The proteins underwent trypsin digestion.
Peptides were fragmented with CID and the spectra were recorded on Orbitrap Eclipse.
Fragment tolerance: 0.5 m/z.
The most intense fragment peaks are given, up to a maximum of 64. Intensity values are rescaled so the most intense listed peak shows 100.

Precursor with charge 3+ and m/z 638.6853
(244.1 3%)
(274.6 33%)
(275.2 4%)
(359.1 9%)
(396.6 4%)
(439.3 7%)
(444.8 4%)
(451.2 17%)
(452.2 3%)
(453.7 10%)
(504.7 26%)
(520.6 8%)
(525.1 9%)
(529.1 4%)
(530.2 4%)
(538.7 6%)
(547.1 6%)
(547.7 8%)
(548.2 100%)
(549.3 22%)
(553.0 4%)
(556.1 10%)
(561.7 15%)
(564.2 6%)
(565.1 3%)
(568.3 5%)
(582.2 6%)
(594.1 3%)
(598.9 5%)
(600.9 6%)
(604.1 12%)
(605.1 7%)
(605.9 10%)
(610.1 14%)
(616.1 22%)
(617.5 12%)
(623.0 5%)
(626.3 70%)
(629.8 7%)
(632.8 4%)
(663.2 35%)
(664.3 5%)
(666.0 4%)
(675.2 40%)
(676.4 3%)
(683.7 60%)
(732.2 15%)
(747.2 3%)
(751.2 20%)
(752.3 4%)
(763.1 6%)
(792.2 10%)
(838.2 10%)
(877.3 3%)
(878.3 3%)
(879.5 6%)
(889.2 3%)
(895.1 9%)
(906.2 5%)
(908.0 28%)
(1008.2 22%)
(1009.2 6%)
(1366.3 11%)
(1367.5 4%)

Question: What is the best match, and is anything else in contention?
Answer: [+304.2071]-AEVFSGLNEDPK[+304.2071] (99%)

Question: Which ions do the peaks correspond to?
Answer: y2²⁺ at 274.6, y4²⁺ at 396.6, y1 at 451.2, y1 iso1 at 452.2, y5²⁺ at 453.7, b7²⁺ at 504.7, y7²⁺ at 538.7, y2 at 548.2, y2 iso1 at 549.3, b8²⁺ at 561.7, y8²⁺ at 582.2, b3 at 604.1, b9-H2O²⁺ or b9-NH3²⁺ at 617.5, b9²⁺ at 626.3, y3 at 663.2, y3 iso1 at 664.3, b10-H2O²⁺ or b10-NH3²⁺ at 675.2, b10²⁺ at 683.7, b11²⁺ at 732.2, b4 at 751.2, b4 iso1 at 752.3, y4 at 792.2, b5 at 838.2, b6-H2O at 877.3, y5-NH3 at 889.2, b6 at 895.1, y5 at 906.2, b7 at 1008.2, b7 iso1 at 1009.2, b10 at 1366.3

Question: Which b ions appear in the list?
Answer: b3, b4, b5, b6, b7, b8, b9, b10 and b11.

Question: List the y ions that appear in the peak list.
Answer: y1, y2, y3, y4, y5, y7 and y8.

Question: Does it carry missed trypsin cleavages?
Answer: There are none.